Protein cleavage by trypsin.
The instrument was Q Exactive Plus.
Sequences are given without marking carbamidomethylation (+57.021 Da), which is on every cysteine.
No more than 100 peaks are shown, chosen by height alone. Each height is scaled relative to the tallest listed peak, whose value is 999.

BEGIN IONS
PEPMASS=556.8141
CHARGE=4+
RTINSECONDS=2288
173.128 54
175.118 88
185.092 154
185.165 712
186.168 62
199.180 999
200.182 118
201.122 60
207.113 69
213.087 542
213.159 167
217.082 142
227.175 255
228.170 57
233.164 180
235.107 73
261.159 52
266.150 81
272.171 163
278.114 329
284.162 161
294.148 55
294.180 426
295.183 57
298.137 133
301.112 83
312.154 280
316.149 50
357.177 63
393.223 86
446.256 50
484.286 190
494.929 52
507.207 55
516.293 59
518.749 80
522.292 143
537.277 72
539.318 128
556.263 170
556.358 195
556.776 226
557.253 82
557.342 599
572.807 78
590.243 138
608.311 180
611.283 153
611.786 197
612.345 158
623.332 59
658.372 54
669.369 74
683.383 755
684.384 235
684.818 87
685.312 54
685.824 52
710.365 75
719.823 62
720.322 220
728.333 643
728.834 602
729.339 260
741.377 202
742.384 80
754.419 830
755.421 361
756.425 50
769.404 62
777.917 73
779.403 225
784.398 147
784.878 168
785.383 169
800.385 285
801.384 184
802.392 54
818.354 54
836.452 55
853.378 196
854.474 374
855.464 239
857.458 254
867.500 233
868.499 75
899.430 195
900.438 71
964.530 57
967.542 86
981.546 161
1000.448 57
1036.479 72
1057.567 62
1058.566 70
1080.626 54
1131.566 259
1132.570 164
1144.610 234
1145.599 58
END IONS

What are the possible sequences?
IISEVKPAEIYNLAAQTHVK
ID confidence: secure

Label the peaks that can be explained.
484.29,y4
612.35,y5
683.38,y6
754.42,y7
867.50,y8
981.55,y9
1144.61,y10
572.81,y10++
777.92,y14++
227.18,b2
967.54,b9
1080.63,b10
228.17,y2-H2O
769.40,y14-NH3++
199.18,a2
298.14,internal-PAE
316.15,internal-SEV
200.18,a2 13C
684.38,y6 13C
755.42,y7 13C
756.43,y7 13C2
868.50,y8 13C

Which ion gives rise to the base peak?
The ion at m/z 199.180 is a2, corresponding to the first 2 residues (II), charge 1+, minus CO.